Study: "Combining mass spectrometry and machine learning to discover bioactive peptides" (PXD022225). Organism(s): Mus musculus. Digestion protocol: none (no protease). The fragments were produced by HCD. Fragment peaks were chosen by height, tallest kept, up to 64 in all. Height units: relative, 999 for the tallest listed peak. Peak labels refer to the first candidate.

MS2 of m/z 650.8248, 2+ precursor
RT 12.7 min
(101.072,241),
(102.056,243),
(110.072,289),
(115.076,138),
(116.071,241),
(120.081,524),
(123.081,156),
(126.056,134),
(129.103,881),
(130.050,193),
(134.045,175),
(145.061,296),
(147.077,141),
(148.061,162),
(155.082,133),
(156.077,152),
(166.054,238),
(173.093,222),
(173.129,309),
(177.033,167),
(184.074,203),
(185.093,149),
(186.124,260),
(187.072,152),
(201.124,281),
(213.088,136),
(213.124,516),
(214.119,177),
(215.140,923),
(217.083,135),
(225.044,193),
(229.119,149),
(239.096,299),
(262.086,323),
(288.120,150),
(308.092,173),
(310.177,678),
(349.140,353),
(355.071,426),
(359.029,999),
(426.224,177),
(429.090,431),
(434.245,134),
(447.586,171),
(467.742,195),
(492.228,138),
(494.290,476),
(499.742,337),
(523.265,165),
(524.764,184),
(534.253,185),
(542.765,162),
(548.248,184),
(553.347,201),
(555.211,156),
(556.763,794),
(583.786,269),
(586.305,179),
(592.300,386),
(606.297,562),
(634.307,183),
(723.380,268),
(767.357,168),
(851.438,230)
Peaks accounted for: {"b_5": 523.27, "b_7 +SI": 723.38, "b_8 +Q": 851.44, "b_8(2+)": 426.22, "b_9(2+) +M(ox)": 499.74, "b_10(2+) +N": 556.76, "b_11(2+) +V": 606.30, "b_10-17(2+)": 548.25, "imm. Q": 101.07, "imm. H": 110.07}
Rank 1: AKDHASIQM(ox)NVA
Probability: 99%
Not ruled out: none
Modifications: oxidation on M9 | Chemical formula: C53H89N17O19S | Calculated mass: 1299.6241 Da | Precursor mass error: +8.4 ppm | Intensity explained: 18% | Backbone bonds with an ion: 6 of 11 | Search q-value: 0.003 | Neutral mass: 1299.635 Da | Order not shown by the fragments: A1-A5, S6-I7